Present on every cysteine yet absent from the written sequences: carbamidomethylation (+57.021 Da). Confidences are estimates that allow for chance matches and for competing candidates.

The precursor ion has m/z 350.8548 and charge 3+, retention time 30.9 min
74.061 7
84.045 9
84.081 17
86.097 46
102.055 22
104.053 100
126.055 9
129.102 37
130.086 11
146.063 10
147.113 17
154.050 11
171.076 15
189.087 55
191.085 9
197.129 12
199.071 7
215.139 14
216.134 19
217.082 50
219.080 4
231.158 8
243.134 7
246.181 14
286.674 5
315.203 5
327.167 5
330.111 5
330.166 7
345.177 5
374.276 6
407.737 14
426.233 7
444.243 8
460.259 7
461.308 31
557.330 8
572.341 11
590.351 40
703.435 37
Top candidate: MSEIESKVK (prob. 99%)
Modifications: none | Theoretical neutral mass: 1049.5427 Da | Matched intensity: 89% | Source protein: Acyl carrier protein (acpP, D8DXQ0) | Protein's organism: Segatella baroniae | Observed mass: 1049.543 Da | Order not shown by the fragments: none
Peak annotations:
74.061,y1++
84.045,E-H2O immonium
84.081,K-NH3 immonium
86.097,L/I immonium
102.055,E immonium
104.053,M immonium
129.102,y1-H2O
130.086,y1-NH3
147.113,y1
189.087,int SE-CO
191.085,a2
199.071,int SE-H2O
215.139,int EI-CO
216.134,int SK
217.082,int SE
219.080,b2
231.158,y4++
243.134,int EI
246.181,y2
286.674,y5-H2O++
315.203,int SKV
330.111,b3-H2O
330.166,int SEI
345.177,p-NH3+++
374.276,y3
407.737,y7-H2O++
444.243,int ESKV
460.259,y8++
461.308,y4
572.341,y5-H2O
590.351,y5
703.435,y6

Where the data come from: The sample is from Segatella baroniae B14. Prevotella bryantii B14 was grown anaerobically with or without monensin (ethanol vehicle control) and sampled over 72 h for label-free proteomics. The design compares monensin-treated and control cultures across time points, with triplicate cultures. The sample: strain: B14; material: cells; medium: M2-B. Proteolysis: trypsin. Data were collected with HCD fragmentation on Q Exactive HF.